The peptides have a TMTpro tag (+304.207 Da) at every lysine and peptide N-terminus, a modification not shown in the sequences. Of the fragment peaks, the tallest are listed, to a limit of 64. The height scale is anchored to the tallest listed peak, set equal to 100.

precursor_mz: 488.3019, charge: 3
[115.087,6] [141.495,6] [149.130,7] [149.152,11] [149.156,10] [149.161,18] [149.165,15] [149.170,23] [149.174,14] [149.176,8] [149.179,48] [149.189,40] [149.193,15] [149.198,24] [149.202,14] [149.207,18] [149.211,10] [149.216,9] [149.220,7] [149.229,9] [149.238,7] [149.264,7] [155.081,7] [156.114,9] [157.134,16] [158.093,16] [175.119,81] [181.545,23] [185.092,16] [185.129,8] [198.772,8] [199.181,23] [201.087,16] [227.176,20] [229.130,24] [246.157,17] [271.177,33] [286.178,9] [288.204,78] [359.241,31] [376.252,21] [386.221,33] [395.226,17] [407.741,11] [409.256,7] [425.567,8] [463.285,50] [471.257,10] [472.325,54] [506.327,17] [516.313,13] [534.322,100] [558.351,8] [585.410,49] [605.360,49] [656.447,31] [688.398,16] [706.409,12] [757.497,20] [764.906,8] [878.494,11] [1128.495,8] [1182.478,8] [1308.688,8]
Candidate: ASAATTAILIAR (confidence 99%)
Modifications: only the fixed ones; Molecular formula: C58[13C]7H116N16[15N]2O19; Mass error: -0.1 ppm; Explained intensity: 52%; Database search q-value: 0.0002; From protein: Glia-derived nexin (Serpine2, Q07235); Location: 353-364; Protein's organism: Mus musculus; Residues the ladder does not order: none
Annotation: 157.134 is int(AI-CO) | 158.093 is y1-NH3 | 175.119 is y1 | 185.129 is int(AI) | 199.181 is int(IL-CO) | 227.176 is int(IL) | 229.130 is y2-NH3 | 246.157 is y2 | 286.178 is int(TAI) | 359.241 is y3 | 376.252 is b1 | 463.285 is b2 | 472.325 is y4 | 506.327 is a3 | 516.313 is b3-H2O | 534.322 is b3 | 585.410 is y5 | 605.360 is b4 | 656.447 is y6 | 688.398 is b5-H2O | 706.409 is b5 | 757.497 is y7 | 878.494 is b7

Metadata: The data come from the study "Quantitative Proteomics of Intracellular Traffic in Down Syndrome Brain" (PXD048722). organism=Mus musculus. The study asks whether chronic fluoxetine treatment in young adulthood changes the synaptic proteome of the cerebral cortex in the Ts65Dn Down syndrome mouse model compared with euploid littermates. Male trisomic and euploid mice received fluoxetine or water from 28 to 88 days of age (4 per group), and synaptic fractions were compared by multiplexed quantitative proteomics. Enzyme: trypsin. Analysis was carried out on Orbitrap Fusion.